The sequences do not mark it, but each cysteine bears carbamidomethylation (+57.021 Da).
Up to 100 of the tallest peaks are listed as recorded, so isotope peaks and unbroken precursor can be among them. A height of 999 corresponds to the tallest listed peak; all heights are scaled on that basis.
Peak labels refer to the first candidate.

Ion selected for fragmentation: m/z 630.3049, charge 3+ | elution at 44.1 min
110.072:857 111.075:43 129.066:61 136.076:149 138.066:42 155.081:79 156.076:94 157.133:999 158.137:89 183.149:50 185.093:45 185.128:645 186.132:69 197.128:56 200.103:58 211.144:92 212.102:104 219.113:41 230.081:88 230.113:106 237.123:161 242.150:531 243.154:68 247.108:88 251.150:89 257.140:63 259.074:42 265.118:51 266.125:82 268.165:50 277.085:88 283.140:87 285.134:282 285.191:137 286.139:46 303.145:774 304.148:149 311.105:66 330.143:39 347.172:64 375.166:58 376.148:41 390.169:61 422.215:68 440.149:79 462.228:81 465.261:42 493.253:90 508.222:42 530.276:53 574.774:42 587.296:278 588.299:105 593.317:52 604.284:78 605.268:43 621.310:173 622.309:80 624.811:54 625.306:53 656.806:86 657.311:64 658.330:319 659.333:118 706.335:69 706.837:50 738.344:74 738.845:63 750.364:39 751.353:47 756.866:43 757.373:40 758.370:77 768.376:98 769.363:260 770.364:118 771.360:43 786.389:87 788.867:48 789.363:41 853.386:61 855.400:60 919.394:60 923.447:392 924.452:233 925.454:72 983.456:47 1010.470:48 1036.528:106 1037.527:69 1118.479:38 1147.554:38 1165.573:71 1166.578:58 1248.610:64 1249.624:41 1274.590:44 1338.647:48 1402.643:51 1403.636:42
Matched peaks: 303.145 = y2 +HF; 530.276 = y5 +GGI; 587.296 = y6 +G; 658.330 = y7 +A; 786.389 = y8 +Q; 923.447 = y9 +H; 462.228 = y9^2; 1036.528 = y10 +I; 1165.573 = y11 +E; 656.806 = y12^2 +M[Oxidation]; 738.344 = y13^2 +Y; 788.867 = y14^2 +T; 185.128 = b2 +LA; 242.150 = b3 +G; 853.386 = b8; 285.134 = y2-H2O; 769.363 = y8-NH3; 1147.554 = y11-H2O; 574.774 = y11-NH3^2; 1248.610 = y12-CH4SO; 624.811 = y12-CH4SO^2; 756.866 = y14-CH4SO^2; 706.335 = b7-H2O; 157.133 = a2; 129.066 = internal AG; 200.103 = internal QA; 212.102 = internal GAT-H2O; 230.113 = internal GAT; 237.123 = internal TY-CO; 247.108 = internal TY-H2O; 251.150 = internal IH; 259.074 = internal M[Oxidation]E-H2O; 265.118 = internal TY; 266.125 = internal HQ; 277.085 = internal M[Oxidation]E; 311.105 = internal YM[Oxidation]; 390.169 = internal M[Oxidation]EI; 440.149 = internal YM[Oxidation]E; 110.072 = immonium H; 136.076 = immonium Y; 111.075 = immonium H+i; 158.137 = a2+i; 186.132 = b2+i; 243.154 = b3+i; 286.139 = y2-H2O+i; 304.148 = y2+i; 588.299 = y6+i; 657.311 = y12^2+i; 659.333 = y7+i; 738.845 = y13^2+i; 757.373 = y14-CH4SO^2+i; 770.364 = y8-NH3+i; 789.363 = y14^2+i; 924.452 = y9+i; 925.454 = y9+2i; 1037.527 = y10+i; 1166.578 = y11+i; 1249.624 = y12-CH4SO+i
Match: LAGATYM[Oxidation]EIHQAGGGIHF, probability 99%
Modified residues: oxidation on M7; Chemical formula: C84H125N23O25S; Theoretical neutral mass: 1887.8938 Da; Mass error: -0.5 ppm; Bond coverage: 13 of 17; Source protein: Probable imidazolonepropionase (AMDHD1, Q96NU7); Protein positions: 104-121; Species: Homo sapiens; Stretches of unproven order: L1-A2, G14-I16, H17-F18

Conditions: Organism(s): Homo sapiens. Fragmented by HCD.